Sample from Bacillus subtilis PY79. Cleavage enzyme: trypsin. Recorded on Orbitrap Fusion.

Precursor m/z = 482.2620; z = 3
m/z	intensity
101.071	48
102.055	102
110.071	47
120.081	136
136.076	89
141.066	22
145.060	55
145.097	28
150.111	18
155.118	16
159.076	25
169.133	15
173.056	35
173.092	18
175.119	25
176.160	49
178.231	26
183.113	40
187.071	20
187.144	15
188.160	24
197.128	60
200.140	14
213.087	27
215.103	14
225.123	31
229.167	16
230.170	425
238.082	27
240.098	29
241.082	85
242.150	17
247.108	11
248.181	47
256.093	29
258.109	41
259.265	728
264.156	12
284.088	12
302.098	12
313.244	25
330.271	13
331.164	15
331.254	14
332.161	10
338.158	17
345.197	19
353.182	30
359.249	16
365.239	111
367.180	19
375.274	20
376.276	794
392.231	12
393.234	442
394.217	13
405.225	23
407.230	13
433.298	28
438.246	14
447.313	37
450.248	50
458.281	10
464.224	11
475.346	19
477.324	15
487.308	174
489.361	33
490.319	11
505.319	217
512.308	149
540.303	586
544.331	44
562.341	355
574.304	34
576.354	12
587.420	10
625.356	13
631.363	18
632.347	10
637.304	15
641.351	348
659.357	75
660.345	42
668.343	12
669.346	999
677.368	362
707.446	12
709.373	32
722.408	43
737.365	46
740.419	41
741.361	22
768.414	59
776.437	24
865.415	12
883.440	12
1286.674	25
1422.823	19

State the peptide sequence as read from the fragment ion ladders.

The precursor's neutral mass is 1443.764 Da, given m/z 482.2620 and charge 3+.

y ladder, read from the C-terminal end, beginning with water plus a proton (19.018):
y1 376.276: +357.258 = K(+229.16)
y2 505.319: +129.043 = E
y3 562.341: +57.022 = G
y4 677.368: +115.027 = a gap consistent with D
y5 776.437: +99.069 = V
Last y ion to whole peptide (MH+): 668.33 = a stretch of undetermined residues

We read the b series from the N-terminus, starting from a proton (1.007):
b1 393.234: +392.227 = Y with the terminal +229.16
b2 540.303: +147.069 = F
b3 669.346: +129.043 = E
b4 768.414: +99.068 = V
b5 883.440: +115.026 = a gap consistent with D
From the final b ion to the full peptide (MH+, water subtracted): 543.32 = a gap (could be K(+229.16) + W, in either order)

Sequence with mass gaps: (tmt)-YFEV[115.026 Da]GEK(tmt).

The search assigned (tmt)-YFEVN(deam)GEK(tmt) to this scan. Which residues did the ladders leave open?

115.026: N(deam), 115.027 by calculation
Total: 1443.765 Da calculated, 1443.764 Da from the precursor.

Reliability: 99%
Explained peaks: 102.055 immonium E, 120.081 immonium F, 136.076 immonium Y, 145.060 int N(deam)G-CO, 159.076 int GE-CO, 173.056 int N(deam)G, 187.071 int GE, 215.103 int VN(deam), 230.170 intact tag, 284.088 int N(deam)GE-H2O, 302.098 int N(deam)GE, 359.249 y1-NH3+, 365.239 a1+, 376.276 y1+, 393.234 b1+, 487.308 y2-H2O+, 505.319 y2+, 512.308 a2+, 540.303 b2+, 544.331 y3-H2O+, 562.341 y3+, 641.351 a3+, 659.357 y4-H2O+, 660.345 y4-NH3+, 669.346 b3+, 677.368 y4+, 740.419 a4+, 768.414 b4+, 776.437 y5+, 883.440 b5+